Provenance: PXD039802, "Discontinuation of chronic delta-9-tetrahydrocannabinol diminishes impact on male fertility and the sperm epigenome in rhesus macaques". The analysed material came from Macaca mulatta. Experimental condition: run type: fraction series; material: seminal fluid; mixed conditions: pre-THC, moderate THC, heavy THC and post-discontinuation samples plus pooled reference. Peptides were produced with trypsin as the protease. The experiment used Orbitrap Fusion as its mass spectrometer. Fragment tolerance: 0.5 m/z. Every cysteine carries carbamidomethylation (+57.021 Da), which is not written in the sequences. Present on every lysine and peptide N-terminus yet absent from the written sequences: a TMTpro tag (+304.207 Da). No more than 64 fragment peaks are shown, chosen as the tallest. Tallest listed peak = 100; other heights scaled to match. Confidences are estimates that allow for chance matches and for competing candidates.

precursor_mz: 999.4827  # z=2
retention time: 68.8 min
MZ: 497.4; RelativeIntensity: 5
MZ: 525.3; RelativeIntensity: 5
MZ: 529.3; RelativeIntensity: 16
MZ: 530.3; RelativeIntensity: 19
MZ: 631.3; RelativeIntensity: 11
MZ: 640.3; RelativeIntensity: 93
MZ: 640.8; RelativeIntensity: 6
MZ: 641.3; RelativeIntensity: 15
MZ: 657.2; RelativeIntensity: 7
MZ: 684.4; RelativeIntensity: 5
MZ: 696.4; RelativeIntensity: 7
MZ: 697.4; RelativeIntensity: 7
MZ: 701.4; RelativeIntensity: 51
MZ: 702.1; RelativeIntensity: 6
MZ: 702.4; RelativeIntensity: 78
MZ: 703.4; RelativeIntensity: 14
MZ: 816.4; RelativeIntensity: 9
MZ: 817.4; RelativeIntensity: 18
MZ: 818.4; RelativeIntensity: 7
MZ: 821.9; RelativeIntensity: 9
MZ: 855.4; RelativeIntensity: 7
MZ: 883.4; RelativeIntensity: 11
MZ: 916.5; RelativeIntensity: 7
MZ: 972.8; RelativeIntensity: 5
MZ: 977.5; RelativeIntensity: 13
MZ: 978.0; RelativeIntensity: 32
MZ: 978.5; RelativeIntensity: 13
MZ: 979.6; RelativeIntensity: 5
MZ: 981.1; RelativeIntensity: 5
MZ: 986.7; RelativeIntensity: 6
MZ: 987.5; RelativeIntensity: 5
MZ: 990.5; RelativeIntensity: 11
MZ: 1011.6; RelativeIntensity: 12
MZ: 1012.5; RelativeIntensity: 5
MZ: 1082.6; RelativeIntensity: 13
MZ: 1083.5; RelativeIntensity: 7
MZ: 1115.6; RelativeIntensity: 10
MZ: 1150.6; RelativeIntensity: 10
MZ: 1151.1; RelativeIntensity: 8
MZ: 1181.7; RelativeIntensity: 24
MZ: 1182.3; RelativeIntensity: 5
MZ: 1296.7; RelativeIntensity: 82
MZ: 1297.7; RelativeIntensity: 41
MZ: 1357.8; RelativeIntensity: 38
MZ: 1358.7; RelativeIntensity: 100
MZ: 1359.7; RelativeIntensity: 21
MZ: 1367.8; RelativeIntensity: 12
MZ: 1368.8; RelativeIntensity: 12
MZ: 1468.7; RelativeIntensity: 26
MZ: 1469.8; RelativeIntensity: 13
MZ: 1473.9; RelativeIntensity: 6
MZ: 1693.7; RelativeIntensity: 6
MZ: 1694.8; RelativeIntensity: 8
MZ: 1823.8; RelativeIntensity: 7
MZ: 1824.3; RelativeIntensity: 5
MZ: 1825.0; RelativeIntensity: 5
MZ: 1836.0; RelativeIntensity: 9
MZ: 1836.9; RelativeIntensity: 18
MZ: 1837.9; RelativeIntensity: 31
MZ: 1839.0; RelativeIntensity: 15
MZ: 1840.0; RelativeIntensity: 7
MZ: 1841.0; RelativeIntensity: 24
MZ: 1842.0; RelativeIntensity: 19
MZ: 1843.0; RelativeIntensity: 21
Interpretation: GYDGWQAVDATPQ[+0.9840]ER (95%)
Modified residues: deamidation on Q13
Calculated monoisotopic mass: 1996.9451 Da
Mass error: +2.9 ppm
Bond coverage: 12 of 14
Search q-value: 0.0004
Peak annotations: 497.4 is a2 | 525.3 is b2 | 530.3 is y4 | 631.3 is y5 | 640.3 is b3 | 684.4 is y6-H2O | 697.4 is b4 | 702.4 is y6 | 703.4 is y6 isotope | 817.4 is y7 | 818.4 is y7 isotope | 855.4 is a5 | 883.4 is b5 | 916.5 is y8 | 990.5 is precursor-H2O 2+ | 1011.6 is b6 | 1012.5 is b6 isotope | 1082.6 is b7 | 1083.5 is b7 isotope | 1115.6 is y10 | 1181.7 is b8 | 1296.7 is b9 | 1297.7 is b9 isotope | 1358.7 is y12 | 1359.7 is y12 isotope | 1367.8 is b10 | 1368.8 is b10 isotope | 1468.7 is b11 | 1469.8 is b11 isotope | 1694.8 is b13 | 1823.8 is b14